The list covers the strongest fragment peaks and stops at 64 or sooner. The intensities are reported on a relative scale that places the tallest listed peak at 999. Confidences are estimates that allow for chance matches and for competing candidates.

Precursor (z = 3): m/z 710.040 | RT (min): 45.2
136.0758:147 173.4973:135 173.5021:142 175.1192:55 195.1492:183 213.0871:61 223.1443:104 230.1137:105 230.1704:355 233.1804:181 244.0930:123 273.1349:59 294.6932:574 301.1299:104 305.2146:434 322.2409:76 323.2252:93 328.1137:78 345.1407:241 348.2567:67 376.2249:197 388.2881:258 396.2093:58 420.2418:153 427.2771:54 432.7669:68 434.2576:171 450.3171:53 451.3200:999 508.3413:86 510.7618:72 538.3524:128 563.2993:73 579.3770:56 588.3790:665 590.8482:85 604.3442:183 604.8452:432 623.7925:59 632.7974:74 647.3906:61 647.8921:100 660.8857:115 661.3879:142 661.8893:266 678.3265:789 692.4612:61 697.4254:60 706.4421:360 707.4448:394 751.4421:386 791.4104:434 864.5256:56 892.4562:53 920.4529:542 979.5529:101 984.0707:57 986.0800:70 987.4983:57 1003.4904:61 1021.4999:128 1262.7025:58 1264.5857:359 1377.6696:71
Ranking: {"(+304.21)-EEDLETQDIYHK(+304.21)": "99%"}
PTMs: a TMTpro tag on the N-terminus and a TMTpro tag on K12
Molecular formula: C81[13C]14H148N18[15N]4O32
Theoretical neutral mass: 2127.0981 Da
Bond coverage: 11 of 11
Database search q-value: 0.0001
Neutral mass: 2127.098 Da
Marked peaks:
136.0758 → immonium Y
230.1137 → internal TQ
244.0930 → internal QD
273.1349 → internal YH-CO
294.6932 → y2++
301.1299 → internal YH
305.2146 → whole tag
345.1407 → internal TQD
376.2249 → y3++
432.7669 → y4++
434.2576 → b1
451.3200 → y1
563.2993 → b2
588.3790 → y2
678.3265 → b3
751.4421 → y3
791.4104 → b4
864.5256 → y4
892.4562 → a5
920.4529 → b5
979.5529 → y5
1003.4904 → b6-H2O
1021.4999 → b6
1264.5857 → b8
1377.6696 → b9

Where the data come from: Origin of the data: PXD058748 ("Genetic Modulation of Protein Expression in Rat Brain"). The sample is from Rattus norvegicus. Conditions of this sample: material: whole brain. The protein sample was treated with trypsin for digestion. Recorded with HCD fragmentation (instrument: Orbitrap Fusion).